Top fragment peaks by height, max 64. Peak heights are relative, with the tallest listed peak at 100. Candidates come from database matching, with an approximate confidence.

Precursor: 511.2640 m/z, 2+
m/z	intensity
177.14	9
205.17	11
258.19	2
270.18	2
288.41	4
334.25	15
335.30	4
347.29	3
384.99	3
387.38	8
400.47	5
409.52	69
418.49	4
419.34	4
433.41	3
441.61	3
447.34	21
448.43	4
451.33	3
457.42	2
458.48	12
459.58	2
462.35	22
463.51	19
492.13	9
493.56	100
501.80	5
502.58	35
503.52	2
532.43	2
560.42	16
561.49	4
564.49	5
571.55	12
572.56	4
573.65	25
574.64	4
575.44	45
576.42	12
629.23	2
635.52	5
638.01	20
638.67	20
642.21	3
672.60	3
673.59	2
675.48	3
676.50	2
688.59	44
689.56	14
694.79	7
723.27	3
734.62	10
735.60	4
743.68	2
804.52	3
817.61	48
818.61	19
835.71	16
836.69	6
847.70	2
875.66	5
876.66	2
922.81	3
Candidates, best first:
#1 GFEIIDEAK (95%)
Molecular formula: C46H72N10O16
Precursor error: +0.7 ppm
Explained intensity: 54%
Bond coverage: 7 of 8
Residues whose order the peaks leave open: G1-F2
What each peak is: y7²⁺ = 409.52 | y7 = 817.61 | y5 = 575.44 | y6 = 688.59 | p-H2O²⁺ = 502.58 | y4 = 462.35 | b4 = 447.34 | y7 isotope = 818.61 | b5 = 560.42 | b3 = 334.25 | y6 isotope = 689.56 | y5 isotope = 576.42 | b2 = 205.17 | a2 = 177.14 | b8 = 875.66 | y5²⁺ = 288.41 | b5 isotope = 561.49 | b4 isotope = 448.43 | b6 = 675.48 | y3 = 347.29 | b7 = 804.52 | a5 = 532.43 | b8 isotope = 876.66 | b6 isotope = 676.50

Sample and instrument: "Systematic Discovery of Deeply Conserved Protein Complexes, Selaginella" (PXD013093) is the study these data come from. The sample was sourced from Selaginella moellendorffii. Experimental condition: run type: fraction series; material: green tissue; extract: native protein extract, size exclusion chromatography; fraction: SEC fraction 23. Proteolysis: trypsin. The instrument in this experiment was Orbitrap Fusion Lumos. Expect fragment mass errors of up to 0.5 m/z.